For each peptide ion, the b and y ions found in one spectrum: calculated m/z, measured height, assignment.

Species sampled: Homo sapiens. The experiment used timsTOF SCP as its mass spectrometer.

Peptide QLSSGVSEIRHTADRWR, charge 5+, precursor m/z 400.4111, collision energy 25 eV
242.150	28	b2
329.182	34	b3
416.214	38	b4
471.239	77	y7 2+
473.235	100	b5
529.285	48	b10 2+
597.815	58	b11 2+
605.831	34	y9 2+
632.326	26	y4
670.353	57	y10 2+
683.857	43	b13 2+
703.363	23	y5

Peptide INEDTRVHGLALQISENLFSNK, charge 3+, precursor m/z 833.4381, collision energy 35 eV
495.256	60	y4
603.815	54	b11 2+
646.846	64	y11 2+
660.357	72	b12 2+
724.386	100	b13 2+
780.928	43	b14 2+
824.444	12	b15 2+
828.421	82	b7
851.426	51	y7
885.481	11	y16 2+
888.966	81	b16 2+
938.458	24	y8
965.480	54	b8
1002.529	16	b18 2+
1051.542	18	y9
1292.684	37	y11

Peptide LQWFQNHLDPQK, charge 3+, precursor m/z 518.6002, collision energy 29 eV
242.150	53	b2
275.171	29	y2
369.201	48	y6 2+
372.224	100	y3
426.222	56	y7 2+
428.229	34	b3
487.251	55	y4
563.786	80	y9 2+
575.298	44	b4
600.335	93	y5
640.315	40	b10 2+
656.825	59	y10 2+
720.855	32	y11 2+
737.394	42	y6
817.399	26	b6
851.437	41	y7
979.496	30	y8
1126.564	21	y9
1312.643	27	y10

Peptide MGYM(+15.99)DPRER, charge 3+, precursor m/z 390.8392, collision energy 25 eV
279.161	100	y4 2+
304.162	91	y2
352.133	68	b3
460.263	43	y3
491.724	89	y7 2+
499.168	36	b4
520.235	84	y8 2+
614.195	60	b5

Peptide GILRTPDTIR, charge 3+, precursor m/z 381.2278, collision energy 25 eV
389.251	35	y3
429.743	29	y7 2+
486.285	100	y8 2+
504.278	13	y4
601.330	21	y5
702.378	15	y6
753.425	17	b7